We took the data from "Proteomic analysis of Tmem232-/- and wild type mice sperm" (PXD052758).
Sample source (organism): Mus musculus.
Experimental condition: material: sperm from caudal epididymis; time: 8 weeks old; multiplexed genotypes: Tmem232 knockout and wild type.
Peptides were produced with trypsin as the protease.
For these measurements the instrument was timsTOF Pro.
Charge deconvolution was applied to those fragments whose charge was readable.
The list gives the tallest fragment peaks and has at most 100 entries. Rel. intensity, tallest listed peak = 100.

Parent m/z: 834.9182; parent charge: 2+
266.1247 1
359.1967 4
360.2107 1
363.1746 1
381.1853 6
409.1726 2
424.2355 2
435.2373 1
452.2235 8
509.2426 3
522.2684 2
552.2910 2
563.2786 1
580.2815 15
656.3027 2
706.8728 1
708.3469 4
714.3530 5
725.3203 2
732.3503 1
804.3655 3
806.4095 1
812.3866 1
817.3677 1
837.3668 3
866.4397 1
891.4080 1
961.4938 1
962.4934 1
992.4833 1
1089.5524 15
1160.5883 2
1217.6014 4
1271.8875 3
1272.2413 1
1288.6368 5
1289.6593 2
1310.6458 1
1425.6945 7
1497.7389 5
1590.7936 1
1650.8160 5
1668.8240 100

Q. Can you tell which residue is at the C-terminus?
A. R, that is, arginine.

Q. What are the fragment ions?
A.
y3+ +PSR	359.1967
y4+ +Y	522.2684
y5+ +W	708.3469
y8+ +QGV	992.4833
y9+ +P	1089.5524
y10+ +A	1160.5883
y11+ +G	1217.6014
y12+ +A	1288.6368
y13+ +H	1425.6945
b4+	381.1853
b5+ +A	452.2235
b6+ +G	509.2426
b7+ +A	580.2815
b11+	961.4938
b13+ +WY	1310.6458
b4-H2O+	363.1746
a7+	552.2910
parent+	1668.8240
internal-HAG	266.1247
b11+ isotope	962.4934

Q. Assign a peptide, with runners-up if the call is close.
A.
1) ATAHAGAPQGVWYPSR, very high

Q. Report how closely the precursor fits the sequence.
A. m/z (calc) = 834.9157; error = +3.0 ppm.

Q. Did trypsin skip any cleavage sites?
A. None.

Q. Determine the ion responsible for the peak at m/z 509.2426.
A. At m/z 509.2426 the ion is b6+, which denotes the first 6 residues (ATAHAG), charge 1+.

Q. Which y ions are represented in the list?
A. y3, y4, y5, y8, y9, y10, y11, y12 and y13.